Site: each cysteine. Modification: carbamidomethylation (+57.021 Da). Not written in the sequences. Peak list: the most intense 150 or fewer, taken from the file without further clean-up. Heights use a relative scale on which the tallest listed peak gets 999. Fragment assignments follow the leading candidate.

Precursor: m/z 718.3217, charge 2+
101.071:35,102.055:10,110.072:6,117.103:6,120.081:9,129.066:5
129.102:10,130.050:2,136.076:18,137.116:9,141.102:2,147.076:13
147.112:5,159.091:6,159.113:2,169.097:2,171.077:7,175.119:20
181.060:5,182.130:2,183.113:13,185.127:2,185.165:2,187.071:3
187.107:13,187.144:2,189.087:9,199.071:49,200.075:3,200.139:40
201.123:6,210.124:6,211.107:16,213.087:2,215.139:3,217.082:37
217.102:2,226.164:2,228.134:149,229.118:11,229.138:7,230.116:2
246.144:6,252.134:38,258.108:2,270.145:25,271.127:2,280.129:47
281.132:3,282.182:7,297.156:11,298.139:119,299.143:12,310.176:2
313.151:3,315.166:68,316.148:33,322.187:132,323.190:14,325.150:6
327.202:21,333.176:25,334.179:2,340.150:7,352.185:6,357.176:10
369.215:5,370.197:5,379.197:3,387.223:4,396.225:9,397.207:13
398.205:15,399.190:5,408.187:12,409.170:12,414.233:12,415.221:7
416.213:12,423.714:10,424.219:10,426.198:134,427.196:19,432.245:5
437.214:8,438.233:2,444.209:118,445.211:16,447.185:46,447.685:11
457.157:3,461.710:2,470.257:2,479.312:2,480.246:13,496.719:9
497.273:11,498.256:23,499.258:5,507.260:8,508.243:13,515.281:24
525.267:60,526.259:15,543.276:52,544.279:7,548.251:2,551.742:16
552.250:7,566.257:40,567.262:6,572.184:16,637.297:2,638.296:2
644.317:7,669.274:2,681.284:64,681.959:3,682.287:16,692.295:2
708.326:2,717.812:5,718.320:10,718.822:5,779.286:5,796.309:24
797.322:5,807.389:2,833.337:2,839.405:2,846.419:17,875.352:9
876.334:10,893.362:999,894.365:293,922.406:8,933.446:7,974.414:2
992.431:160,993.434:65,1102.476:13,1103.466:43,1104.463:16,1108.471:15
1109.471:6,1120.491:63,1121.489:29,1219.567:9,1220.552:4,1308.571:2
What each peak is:
y1+ +R	175.119
y2+ +F	322.187
y3+ +D	437.214
y4+ +Q[+0.9840]	566.257
y5+ +D	681.284
y6+ +D	796.309
y7+ +P	893.362
y7++	447.185
y8+ +V	992.431
y8++	496.719
y9+ +Q	1120.491
y10+ +V	1219.567
b2+ +ES	217.082
b3+ +V	316.148
b4+ +Q	444.209
b5+ +V	543.276
y4-H2O+	548.251
y6-NH3+	779.286
y7-H2O+	875.352
y7-NH3+	876.334
y8-H2O+	974.414
y9-H2O+	1102.476
y9-NH3+	1103.466
y9-H2O++	551.742
b2-H2O+	199.071
b3-H2O+	298.139
b4-H2O+	426.198
b5-H2O+	525.267
a1+	102.055
a2+	189.087
a4+	416.213
a5+	515.281
precursor++	718.320
int(SV-CO)	159.113
int(SV-H2O)	169.097
int(SV)	187.107
int(VQ-CO)	200.139
int(PD)	213.087
int(VQ)	228.134
int(SVQ-H2O)	297.156
int(SVQ)	315.166
int(VQV)	327.202
int(SVQV)	414.233
int(PDDQ[+0.9840])	457.157
int(PDDQ[+0.9840]D)	572.184
Q immonium	101.071
F immonium	120.081
b2-H2O+ iso1	200.075
int(VQ) iso1	229.138
b3-H2O+ iso1	299.143
y2+ iso1	323.190
b4+ iso1	445.211
y7++ iso1	447.685
b5+ iso1	544.279
y4+ iso1	567.262
y5+ iso1	682.287
precursor++ iso1	718.822
y7+ iso1	894.365
y8+ iso1	993.434
y9-NH3+ iso1	1104.463
y9+ iso1	1121.489
Proposed sequence: ESVQVPDDQ[+0.9840]DFR (prob. 99%)
Modifications: deamidation on Q9; Elemental formula: C60H90N16O25; Calculated monoisotopic mass: 1434.6263 Da; Order not shown by the fragments: E1-S2

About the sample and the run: Taxon: Homo sapiens. enzyme=trypsin. Fragmentation | HCD.